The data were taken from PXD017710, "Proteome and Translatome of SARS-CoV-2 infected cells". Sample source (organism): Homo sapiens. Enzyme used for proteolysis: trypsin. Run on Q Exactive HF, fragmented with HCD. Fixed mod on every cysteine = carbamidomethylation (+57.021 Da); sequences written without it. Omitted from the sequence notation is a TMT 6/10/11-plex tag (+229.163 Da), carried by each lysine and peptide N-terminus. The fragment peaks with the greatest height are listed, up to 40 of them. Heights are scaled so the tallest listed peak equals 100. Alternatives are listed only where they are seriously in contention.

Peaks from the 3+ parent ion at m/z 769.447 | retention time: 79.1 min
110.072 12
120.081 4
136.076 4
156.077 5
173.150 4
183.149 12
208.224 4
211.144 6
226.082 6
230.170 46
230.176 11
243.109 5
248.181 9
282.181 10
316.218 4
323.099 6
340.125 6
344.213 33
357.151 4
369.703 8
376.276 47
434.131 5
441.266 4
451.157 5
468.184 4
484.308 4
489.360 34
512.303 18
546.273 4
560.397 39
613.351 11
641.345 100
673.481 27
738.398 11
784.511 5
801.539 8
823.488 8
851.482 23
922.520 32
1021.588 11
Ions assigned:
| m/z | ion |
|---|---|
| 183.15 | int. PI-CO |
| 211.14 | int. PI |
| 230.17 | intact tag |
| 243.11 | int. QN |
| 282.18 | int. PIA |
| 316.22 | a(1) |
| 344.21 | b(1) |
| 357.15 | int. QNN |
| 376.28 | y(1) |
| 441.27 | b(2) |
| 484.31 | a(3) |
| 489.36 | y(2) |
| 512.30 | b(3) |
| 560.40 | y(3) |
| 613.35 | a(4) |
| 641.35 | b(4) |
| 673.48 | y(4) |
| 738.40 | b(5) |
| 784.51 | y(5)-NH3 |
| 801.54 | y(5) |
| 823.49 | a(6) |
| 851.48 | b(6) |
| 922.52 | b(7) |
| 1021.59 | b(8) |
Possible sequences:
1) NPAEPIAVQNNQQLALK - confident
PTMs: only the fixed ones | Calculated monoisotopic mass: 2305.3160 Da | Matched intensity: 84% | Bond coverage: 13 of 16 | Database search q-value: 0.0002 | From protein: Integrator complex subunit 7 (INTS7, Q9NVH2) | Species: Homo sapiens | Precursor neutral mass: 2305.319 Da | Order not shown by the fragments: Q9-Q12